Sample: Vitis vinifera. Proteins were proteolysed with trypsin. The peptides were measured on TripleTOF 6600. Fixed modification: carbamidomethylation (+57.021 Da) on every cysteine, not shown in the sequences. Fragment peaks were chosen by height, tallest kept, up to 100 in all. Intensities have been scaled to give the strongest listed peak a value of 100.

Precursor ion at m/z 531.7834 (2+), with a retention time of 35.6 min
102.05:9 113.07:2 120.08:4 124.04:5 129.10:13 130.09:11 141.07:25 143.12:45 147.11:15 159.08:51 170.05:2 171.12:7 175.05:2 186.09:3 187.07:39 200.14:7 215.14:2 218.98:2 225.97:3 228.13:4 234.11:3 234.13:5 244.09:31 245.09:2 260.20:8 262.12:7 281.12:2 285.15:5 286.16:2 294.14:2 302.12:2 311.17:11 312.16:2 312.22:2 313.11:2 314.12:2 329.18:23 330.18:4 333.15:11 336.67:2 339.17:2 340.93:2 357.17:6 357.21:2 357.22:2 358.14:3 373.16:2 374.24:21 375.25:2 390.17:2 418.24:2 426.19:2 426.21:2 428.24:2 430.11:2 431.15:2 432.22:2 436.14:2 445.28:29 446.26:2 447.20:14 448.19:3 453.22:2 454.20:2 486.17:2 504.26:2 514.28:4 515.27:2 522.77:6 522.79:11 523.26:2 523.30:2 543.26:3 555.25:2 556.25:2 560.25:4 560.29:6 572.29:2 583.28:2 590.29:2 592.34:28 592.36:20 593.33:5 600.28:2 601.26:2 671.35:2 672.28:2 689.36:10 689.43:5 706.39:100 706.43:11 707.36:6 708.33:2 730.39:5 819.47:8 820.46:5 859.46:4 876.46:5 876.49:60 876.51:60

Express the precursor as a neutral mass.
1061.552 Da, the result of (m/z minus 1.00728) times 2.

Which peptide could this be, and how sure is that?
GEGINFANIK (0.99)

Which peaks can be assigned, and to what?
706.39 = y6 | 876.49 = y8 | 159.08 = a2 | 143.12 = int GI-CO | 187.07 = b2 | 244.09 = b3 | 445.28 = y4 | 592.34 = y5 | 329.18 = a4 | 374.24 = y3 | 147.11 = y1 | 447.20 = int NFAN | 129.10 = y1-H2O | 333.15 = int NFA | 130.09 = y1-NH3 | 689.36 = y6-NH3 | 102.05 = Imm-E | 260.20 = y2 | 819.47 = y7 | 171.12 = int GI | 262.12 = int NF | 200.14 = int IN-CO | 522.77 = prec-H2O++ | 357.17 = b4 | 120.08 = Imm-F | 228.13 = int IN | 859.46 = y8-NH3 | 186.09 = int AN | 448.19 = int NFAN iso1 | 357.21 = y3-NH3 | 454.20 = b5-NH3 | 600.28 = b6-H2O | 672.28 = b7-NH3 | 339.17 = b4-H2O | 428.24 = y4-NH3 | 453.22 = b5-H2O | 523.26 = prec-NH3++ | 601.26 = b6-NH3

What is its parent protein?
CO(2)-response secreted protease (CRSP_3, A0A438J2S8), residues 359 to 368; the same sequence is also encoded elsewhere (other genes: 3).

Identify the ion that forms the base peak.
The peak at m/z 706.39 is the ion y6, which here means the last 6 residues (NFANIK), charge 1+.

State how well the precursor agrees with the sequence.
Error in ppm: +1.6 (calculated m/z 531.7826).